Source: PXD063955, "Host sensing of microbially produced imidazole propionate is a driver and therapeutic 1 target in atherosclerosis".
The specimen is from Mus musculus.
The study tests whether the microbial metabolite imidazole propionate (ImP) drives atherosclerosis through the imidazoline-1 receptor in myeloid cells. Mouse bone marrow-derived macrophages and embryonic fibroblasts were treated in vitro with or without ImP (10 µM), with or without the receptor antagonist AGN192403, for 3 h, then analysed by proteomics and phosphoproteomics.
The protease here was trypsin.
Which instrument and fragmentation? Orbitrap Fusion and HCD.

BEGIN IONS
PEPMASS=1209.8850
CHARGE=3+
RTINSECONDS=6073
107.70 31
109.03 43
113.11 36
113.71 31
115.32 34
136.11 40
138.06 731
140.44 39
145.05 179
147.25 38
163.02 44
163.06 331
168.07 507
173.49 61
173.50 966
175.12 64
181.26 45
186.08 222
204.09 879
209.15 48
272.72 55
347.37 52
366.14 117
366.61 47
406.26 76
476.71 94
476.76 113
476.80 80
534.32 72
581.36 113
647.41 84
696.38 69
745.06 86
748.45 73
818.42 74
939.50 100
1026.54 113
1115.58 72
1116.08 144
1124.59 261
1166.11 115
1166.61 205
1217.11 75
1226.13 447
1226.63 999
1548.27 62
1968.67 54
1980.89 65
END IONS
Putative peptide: (tmtpro)-TQLTC(cam)SLN(HexNAc2Hex6)SSGVDIVGHR picked at isotope +1
Confidence: 90%
Competing matches: none found
Modified residues: a TMTpro tag on the N-terminus, carbamidomethylation on C5 and an N-glycan of composition HexNAc2Hex6 on N8 | Molecular formula: C139[13C]7H245N29[15N]2O72S | Theoretical neutral mass: 3625.6359 Da | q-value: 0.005 | Observed mass: 3626.633 Da (M+1 peak)
Peak identities: 175.12 is y_1 +R, 581.36 is y_5, 696.38 is y_6 +D, 939.50 is y_9 +SGV, 1026.54 is y_10 +S, 406.26 is b_1 +(tmtpro)-T, 534.32 is b_2 +Q, 647.41 is b_3 +L, 748.45 is b_4 +T, 138.06 is HexNAc fragment, 168.07 is HexNAc-2H2O, 186.08 is HexNAc-H2O, 204.09 is HexNAc, 366.14 is HexHexNAc, 1124.59 is Y0 2+, 1226.13 is Y1 2+, 1226.63 is Y1 2+ isotope